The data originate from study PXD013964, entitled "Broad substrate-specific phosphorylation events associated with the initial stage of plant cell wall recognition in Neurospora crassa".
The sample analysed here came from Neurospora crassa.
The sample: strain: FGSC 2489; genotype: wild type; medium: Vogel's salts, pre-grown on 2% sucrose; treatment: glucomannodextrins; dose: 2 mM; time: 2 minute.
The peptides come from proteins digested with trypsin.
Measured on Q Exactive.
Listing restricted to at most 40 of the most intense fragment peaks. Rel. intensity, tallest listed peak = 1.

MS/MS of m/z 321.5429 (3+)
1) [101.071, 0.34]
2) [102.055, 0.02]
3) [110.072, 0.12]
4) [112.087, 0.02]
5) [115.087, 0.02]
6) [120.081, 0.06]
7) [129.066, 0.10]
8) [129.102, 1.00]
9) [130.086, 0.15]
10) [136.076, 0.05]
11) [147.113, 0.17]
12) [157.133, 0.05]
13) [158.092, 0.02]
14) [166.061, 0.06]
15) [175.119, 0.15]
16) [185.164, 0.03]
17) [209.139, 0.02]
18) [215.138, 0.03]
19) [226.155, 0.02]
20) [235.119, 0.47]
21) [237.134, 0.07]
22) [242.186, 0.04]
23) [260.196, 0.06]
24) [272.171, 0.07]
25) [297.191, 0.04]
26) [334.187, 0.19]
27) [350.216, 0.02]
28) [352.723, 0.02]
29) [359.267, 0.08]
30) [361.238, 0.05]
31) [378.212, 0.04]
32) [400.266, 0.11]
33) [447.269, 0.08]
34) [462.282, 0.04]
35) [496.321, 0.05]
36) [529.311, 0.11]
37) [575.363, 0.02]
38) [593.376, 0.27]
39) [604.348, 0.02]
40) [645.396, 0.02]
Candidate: GALKPHVIK
Posterior probability: 0.99
Chemical formula: C45H79N13O10; Mass error: -0.4 ppm; Explained intensity: 66%; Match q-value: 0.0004; Organism: Neurospora crassa; Neutral mass: 961.607 Da; Stretches of unproven order: G1-A2
Ion assignments:
ion	m/z
a2	101.071
imm H	110.072
b2	129.066
y1-H2O	129.102
y1-NH3	130.086
y1	147.113
y2-H2O	242.186
y2	260.196
y5++	297.191
internal-PHV	334.187
internal-HVI	350.216
y6-NH3++	352.723
y3	359.267
y6++	361.238
internal-PHVI	447.269
internal-KPHV	462.282
y4	496.321
y5	593.376
b6	604.348